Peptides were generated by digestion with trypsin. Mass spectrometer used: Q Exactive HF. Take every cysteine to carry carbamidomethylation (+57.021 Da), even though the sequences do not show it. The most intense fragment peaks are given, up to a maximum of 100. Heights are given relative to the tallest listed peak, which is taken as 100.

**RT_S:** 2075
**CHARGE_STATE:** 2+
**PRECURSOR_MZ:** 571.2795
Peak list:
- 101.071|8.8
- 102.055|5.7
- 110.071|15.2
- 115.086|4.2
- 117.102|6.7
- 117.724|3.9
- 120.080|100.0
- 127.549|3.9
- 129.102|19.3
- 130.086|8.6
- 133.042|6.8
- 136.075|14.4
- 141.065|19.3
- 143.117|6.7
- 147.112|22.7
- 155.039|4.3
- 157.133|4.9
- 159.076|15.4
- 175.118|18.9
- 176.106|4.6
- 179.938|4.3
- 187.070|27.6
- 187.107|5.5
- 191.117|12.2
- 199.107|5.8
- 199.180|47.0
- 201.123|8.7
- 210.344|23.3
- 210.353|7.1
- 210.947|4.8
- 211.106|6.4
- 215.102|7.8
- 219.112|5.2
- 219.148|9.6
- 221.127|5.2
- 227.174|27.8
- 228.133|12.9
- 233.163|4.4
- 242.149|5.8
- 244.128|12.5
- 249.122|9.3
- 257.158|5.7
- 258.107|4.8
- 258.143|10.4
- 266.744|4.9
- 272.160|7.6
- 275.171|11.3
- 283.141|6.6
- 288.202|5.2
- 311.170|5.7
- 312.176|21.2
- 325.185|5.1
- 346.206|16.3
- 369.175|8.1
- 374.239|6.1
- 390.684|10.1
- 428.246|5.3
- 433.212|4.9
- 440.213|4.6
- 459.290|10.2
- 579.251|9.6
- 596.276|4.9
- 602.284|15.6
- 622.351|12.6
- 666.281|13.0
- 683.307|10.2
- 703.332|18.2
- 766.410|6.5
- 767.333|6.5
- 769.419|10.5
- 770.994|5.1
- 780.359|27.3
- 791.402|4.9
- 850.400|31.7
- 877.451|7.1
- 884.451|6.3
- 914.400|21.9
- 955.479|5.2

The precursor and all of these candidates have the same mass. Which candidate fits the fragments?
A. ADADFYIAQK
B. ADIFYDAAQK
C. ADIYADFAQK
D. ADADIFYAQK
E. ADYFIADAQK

Option A. A count of matched b and y ions gives 10 for A, 5 for B, 5 for C, 8 for D and 5 for E.

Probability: 0.99
Fragment annotation: immonium Q = 101.071; immonium F = 120.080; y(1)-H2O = 129.102; y(1)-NH3 = 130.086; immonium Y = 136.075; y(1) = 147.112; a(2) = 159.076; b(2) = 187.070; y(2)-H2O = 257.158; b(3) = 258.107; y(2)-NH3 = 258.143; y(2) = 275.171; y(3) = 346.206; y(4) = 459.290; y(5) = 622.351; y(6) = 769.419; y(7) = 884.451; y(8) = 955.479